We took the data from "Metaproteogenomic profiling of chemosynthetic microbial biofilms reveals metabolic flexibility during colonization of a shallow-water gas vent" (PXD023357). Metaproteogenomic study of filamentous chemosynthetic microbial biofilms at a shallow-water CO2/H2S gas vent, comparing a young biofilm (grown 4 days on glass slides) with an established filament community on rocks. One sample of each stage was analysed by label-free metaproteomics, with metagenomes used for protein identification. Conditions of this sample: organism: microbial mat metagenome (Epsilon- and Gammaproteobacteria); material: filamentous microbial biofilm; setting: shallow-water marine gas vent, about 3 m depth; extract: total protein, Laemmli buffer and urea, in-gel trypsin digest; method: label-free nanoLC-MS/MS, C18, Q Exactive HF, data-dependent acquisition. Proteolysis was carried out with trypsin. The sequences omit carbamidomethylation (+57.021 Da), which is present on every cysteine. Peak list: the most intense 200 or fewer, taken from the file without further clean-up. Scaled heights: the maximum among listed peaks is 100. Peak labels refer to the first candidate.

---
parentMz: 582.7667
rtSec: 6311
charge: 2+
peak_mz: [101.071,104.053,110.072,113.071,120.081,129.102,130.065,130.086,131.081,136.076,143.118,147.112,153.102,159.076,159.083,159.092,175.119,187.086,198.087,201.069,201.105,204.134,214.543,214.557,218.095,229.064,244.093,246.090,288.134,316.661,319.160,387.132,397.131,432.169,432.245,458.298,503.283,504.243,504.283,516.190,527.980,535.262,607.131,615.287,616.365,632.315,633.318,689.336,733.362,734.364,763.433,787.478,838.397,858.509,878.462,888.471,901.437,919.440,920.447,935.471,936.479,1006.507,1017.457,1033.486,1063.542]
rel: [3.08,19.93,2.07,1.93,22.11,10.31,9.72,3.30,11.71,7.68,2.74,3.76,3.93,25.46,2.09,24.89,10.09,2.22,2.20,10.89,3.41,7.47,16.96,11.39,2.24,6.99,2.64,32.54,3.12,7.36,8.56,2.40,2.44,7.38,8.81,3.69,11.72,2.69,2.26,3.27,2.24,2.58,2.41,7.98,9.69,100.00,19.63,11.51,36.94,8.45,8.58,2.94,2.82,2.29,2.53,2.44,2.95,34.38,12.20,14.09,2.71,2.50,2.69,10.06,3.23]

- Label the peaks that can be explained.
  y1 +R: 175.119
y4 +SSW: 535.262
y5 +P: 632.315
y5++: 316.661
y6 +T: 733.362
y7 +W: 919.440
y8 +N: 1033.486
b2 +MN: 246.090
b3 +W: 432.169
y5-NH3: 615.287
y7-H2O: 901.437
b2-NH3: 229.064
b4-NH3: 516.190
a2: 218.095
internal WT: 288.134
immonium M: 104.053
immonium W: 159.092
y5 isotope: 633.318
y6 isotope: 734.364
y7 isotope: 920.447

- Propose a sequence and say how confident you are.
  1) MNWTPSSWR (0.99)

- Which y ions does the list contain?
  y1, y4, y5, y6, y7 and y8.

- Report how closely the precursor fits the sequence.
  Error +0.5 ppm vs. calculated m/z 582.7664.

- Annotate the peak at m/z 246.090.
  The m/z 246.090 peak is b2, meaning the first 2 residues (MN), charge 1+.